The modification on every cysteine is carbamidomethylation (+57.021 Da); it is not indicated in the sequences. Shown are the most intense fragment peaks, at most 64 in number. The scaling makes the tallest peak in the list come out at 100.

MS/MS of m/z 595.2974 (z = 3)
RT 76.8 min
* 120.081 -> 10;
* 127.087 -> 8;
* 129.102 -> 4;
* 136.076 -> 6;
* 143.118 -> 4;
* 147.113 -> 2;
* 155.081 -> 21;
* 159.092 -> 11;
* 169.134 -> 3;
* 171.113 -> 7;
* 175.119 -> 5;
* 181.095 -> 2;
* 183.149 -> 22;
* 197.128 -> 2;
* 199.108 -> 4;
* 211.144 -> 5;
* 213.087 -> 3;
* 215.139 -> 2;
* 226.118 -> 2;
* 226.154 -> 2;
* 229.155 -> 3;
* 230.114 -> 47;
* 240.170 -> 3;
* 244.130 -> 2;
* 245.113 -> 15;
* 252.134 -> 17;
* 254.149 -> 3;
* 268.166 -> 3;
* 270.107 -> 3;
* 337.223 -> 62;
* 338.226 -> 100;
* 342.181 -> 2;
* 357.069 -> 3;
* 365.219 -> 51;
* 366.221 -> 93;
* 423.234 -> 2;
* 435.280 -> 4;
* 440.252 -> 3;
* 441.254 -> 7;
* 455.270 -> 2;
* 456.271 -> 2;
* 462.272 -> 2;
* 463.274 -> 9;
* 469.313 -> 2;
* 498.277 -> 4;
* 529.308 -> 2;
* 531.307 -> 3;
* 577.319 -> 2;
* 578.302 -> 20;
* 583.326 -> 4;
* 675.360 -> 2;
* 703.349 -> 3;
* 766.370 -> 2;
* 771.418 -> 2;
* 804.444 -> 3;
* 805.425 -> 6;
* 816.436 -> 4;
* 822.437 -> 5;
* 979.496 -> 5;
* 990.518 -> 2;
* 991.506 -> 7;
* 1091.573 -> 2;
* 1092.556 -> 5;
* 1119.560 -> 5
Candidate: GPVVEDAHYLGDGLWR
Match confidence: probable, 90%
Alternatives: -
Molecular formula: C81H118N22O24 | Error: +0.8 ppm | Intensity explained: 11% | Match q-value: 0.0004 | Order not shown by the fragments: G1-P2, V4-H8, G11-D12, G13-W15
Assigned peaks: a2 (127.09); imm. Y (136.08); b2 (155.08); imm. W (159.09); y1 (175.12); a3 (226.15); b3 (254.15); y3-H2O (456.27); y4 (531.31); y6 (703.35); y7 (816.44); y8 (979.50)

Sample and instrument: Sample from Sporothrix sp. Enzyme: trypsin. Instrument: Orbitrap Exploris 480 (fragmentation by HCD).